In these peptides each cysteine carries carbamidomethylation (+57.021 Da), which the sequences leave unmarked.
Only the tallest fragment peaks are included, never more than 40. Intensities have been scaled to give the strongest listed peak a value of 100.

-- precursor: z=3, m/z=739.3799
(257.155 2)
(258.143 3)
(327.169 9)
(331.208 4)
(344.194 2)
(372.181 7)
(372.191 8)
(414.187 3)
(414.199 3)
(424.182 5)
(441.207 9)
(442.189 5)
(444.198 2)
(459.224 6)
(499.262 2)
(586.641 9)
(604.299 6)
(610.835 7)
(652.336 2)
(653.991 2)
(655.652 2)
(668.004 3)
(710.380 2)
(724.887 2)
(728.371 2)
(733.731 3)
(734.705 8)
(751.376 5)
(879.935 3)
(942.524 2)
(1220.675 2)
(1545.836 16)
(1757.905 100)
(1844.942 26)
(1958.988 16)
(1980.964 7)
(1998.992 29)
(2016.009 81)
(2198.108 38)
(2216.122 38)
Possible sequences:
  SLGNSPDPLDLIDKFSADGVR (99%)
Modified residues: none; Explained intensity: 76%; Backbone bonds with an ion: 10 of 20; Source protein: Valine--tRNA ligase (valS, A0A1M5NIA2); Residues whose order the peaks leave open: S1-L2, P6-D7, L9-D10, L11-K14, S16-D18, G19-R21
Marked peaks: 1757.905 y16, 2016.009 y19, 2216.122 precursor, 1998.992 y19-NH3, 1844.942 y17, 1958.988 y18, 1545.836 y14, 441.207 b5-H2O, 372.191 b4, 610.835 y11++, 604.299 y6, 459.224 b5, 751.376 y7, 442.189 b5-NH3, 331.208 y3, 258.143 b3, 724.887 y13++, 1220.675 y11, 499.262 y5-H2O, 344.194 a4

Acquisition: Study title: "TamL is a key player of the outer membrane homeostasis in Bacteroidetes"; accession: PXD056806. The sample was sourced from Flavobacterium johnsoniae. Sample details: medium: CYE medium. The protein sample was treated with trypsin for digestion. Which instrument? timsTOF Pro.